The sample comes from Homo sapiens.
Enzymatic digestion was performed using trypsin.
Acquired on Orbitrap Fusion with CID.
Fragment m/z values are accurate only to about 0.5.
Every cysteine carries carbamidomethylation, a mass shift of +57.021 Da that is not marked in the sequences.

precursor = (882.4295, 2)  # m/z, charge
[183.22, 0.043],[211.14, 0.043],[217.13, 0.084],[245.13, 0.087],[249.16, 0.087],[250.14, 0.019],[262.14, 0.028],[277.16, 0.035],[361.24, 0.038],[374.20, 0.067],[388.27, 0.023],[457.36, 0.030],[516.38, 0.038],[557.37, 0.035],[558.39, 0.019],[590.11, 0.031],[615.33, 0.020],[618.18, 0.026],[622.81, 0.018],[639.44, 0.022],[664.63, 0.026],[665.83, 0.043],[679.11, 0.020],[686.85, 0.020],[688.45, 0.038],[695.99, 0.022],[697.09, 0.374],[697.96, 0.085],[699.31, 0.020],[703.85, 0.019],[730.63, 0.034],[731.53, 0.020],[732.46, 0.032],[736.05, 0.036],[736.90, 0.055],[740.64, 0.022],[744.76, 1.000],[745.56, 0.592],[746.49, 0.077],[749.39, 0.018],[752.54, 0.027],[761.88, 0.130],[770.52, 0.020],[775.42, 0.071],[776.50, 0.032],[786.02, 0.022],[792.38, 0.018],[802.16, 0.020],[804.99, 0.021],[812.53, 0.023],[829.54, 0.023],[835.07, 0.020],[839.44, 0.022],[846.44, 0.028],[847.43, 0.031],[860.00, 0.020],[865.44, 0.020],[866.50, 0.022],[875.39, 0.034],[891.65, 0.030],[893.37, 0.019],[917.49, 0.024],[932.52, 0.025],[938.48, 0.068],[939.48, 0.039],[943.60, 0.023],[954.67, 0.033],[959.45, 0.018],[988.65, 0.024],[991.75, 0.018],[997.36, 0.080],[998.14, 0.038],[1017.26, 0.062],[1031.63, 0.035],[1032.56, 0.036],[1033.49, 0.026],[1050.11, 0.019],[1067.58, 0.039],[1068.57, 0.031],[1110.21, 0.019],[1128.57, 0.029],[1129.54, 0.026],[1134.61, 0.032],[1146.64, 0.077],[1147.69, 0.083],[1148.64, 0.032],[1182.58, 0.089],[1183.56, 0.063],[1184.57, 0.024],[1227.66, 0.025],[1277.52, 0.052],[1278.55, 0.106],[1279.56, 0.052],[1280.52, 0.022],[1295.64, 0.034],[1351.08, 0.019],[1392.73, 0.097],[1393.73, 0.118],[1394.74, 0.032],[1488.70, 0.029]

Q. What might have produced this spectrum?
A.
1. YIPLMDNADSSPVVDK, probability 99%

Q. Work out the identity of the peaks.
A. 245.13 y2-NH3, 249.16 a2, 262.14 y2, 277.16 b2, 361.24 y3, 374.20 b3, 557.37 y5, 618.18 b5, 744.76 y14²⁺, 846.44 y8, 847.43 b7, 917.49 y9, 1031.63 y10, 1128.57 y11-H2O, 1146.64 y11, 1277.52 y12

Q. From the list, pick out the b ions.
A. b2, b3, b5 and b7.

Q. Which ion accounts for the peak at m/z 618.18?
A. It is b5 at m/z 618.18: the first 5 residues (YIPLM), charge 1+.

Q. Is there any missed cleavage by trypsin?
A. Missed cleavages: none.